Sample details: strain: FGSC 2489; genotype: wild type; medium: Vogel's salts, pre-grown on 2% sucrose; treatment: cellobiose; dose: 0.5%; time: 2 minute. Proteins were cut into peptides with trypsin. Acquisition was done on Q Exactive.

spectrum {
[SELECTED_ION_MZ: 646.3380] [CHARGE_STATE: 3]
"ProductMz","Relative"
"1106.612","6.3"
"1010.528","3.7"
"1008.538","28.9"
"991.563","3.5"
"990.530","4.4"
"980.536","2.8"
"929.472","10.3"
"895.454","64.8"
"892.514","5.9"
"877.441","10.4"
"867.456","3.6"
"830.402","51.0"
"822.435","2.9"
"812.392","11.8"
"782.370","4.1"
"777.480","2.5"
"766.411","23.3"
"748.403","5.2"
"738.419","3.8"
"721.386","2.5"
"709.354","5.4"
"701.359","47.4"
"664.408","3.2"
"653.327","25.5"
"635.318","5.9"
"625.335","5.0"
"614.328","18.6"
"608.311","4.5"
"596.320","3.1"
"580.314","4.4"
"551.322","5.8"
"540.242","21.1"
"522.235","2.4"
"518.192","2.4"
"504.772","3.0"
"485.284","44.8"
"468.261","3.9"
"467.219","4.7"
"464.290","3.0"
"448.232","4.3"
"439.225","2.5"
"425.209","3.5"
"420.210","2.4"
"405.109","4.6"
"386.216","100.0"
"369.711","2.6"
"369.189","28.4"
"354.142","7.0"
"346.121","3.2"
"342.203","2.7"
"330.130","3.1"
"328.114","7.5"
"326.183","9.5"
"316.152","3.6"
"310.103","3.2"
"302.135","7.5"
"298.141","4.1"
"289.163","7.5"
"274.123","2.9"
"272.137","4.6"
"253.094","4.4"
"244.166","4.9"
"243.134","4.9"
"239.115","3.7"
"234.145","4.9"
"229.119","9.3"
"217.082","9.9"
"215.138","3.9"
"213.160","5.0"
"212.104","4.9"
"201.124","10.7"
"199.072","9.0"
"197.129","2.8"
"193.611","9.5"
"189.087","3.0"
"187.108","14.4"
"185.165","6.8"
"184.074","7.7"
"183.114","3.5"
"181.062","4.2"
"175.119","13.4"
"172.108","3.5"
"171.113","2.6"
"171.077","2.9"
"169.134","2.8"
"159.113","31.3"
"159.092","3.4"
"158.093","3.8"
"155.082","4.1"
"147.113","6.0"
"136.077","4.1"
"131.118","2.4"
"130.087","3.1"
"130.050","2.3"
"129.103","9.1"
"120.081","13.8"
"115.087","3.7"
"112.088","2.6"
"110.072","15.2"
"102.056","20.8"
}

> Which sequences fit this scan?
#1 SVTHDLLELVESEVPGGR, probability 99%

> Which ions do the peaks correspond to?
immonium E = 102.056, immonium H = 110.072, immonium R-NH3 = 112.088, int(PG) = 155.082, y_1-NH3 = 158.093, a_2 = 159.113, int(VP-CO) = 169.134, y_1 = 175.119, int(VT-H2O) = 183.114, int(LV-CO) = 185.165, b_2 = 187.108, int(ES-CO) = 189.087, y_4++ = 193.611, int(VP) = 197.129, int(ES-H2O) = 199.072, int(VT) = 201.124, int(PGG) = 212.104, int(LV) = 213.160, int(LE-CO) = 215.138, int(ES) = 217.082, int(DL) = 229.119, int(TH) = 239.115, int(LE) = 243.134, int(HD) = 253.094, y_3-NH3 = 272.137, y_3 = 289.163, int(VES-H2O) = 298.141, int(VES) = 316.152, int(DLL) = 342.203, int(THD) = 354.142, y_4-NH3 = 369.189, y_4 = 386.216, b_8-H2O++ = 439.225, b_8++ = 448.232, y_5-NH3 = 468.261, y_5 = 485.284, b_9++ = 504.772, b_5-H2O = 522.235, b_5 = 540.242, y_6-H2O = 596.320, y_6 = 614.328, a_6 = 625.335, b_6-H2O = 635.318, b_6 = 653.327, y_7 = 701.359, a_7 = 738.419, b_7-H2O = 748.403, b_7 = 766.411, y_8-H2O = 812.392, y_8 = 830.402, a_8 = 867.456, b_8-H2O = 877.441, b_8 = 895.454, y_9 = 929.472, b_9-H2O = 990.530, b_9 = 1008.538

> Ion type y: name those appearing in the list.
y1, y3, y4, y5, y6, y7, y8 and y9.